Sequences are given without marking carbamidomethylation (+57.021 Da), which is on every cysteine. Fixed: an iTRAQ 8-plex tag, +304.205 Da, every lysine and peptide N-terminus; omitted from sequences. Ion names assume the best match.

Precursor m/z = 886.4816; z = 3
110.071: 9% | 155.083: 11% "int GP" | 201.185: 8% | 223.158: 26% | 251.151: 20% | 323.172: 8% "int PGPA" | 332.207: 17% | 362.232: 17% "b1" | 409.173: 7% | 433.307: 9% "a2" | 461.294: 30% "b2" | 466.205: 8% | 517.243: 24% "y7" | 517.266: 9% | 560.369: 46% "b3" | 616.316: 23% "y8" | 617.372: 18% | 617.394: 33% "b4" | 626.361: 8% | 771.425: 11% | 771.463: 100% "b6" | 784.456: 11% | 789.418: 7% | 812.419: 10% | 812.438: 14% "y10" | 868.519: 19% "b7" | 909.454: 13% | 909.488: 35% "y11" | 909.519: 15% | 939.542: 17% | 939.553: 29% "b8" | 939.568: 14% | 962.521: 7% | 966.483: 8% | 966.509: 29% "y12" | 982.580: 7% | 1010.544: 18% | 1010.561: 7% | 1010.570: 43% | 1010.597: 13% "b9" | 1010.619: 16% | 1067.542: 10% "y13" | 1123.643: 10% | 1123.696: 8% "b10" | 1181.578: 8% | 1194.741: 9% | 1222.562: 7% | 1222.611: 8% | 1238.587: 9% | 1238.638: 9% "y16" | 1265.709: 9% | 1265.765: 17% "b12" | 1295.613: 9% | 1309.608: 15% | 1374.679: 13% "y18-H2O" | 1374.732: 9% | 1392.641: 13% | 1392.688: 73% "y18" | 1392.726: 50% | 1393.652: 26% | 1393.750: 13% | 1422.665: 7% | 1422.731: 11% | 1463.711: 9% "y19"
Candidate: GVVGPGPAAIAAPGGGGTGPPVVGGGGGGR
Assignment confidence: confident
Theoretical neutral mass: 2656.4352 Da; Mass error: -4.6 ppm; Intensity explained: 52%; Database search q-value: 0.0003; Protein's organism: Felis catus; Precursor neutral mass: 2656.423 Da

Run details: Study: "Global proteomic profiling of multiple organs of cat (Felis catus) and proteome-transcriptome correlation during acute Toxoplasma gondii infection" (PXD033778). This one is from Felis catus. Experimental condition: time: 7 days post-infection. The peptides result from digestion with trypsin. The instrument in this experiment was TripleTOF 5600.